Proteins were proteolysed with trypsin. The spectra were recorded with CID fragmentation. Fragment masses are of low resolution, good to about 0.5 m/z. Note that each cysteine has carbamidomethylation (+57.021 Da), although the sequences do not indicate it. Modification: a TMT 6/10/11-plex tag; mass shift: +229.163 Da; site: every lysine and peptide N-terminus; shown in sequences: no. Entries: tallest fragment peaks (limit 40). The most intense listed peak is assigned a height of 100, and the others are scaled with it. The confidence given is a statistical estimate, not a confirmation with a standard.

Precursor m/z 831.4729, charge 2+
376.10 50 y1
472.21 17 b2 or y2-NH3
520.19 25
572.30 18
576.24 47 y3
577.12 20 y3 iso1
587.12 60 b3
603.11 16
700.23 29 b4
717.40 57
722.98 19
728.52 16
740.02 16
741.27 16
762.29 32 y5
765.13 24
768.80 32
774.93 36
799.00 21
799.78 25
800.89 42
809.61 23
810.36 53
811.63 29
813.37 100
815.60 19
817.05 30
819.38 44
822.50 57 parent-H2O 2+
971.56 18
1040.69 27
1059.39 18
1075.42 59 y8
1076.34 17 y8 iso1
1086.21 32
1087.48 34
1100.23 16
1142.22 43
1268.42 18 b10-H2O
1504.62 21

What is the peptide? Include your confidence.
{"ELDLEAADSLK": 0.99}

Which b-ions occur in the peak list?
b3 and b4.

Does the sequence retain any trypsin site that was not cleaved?
The peptide contains none.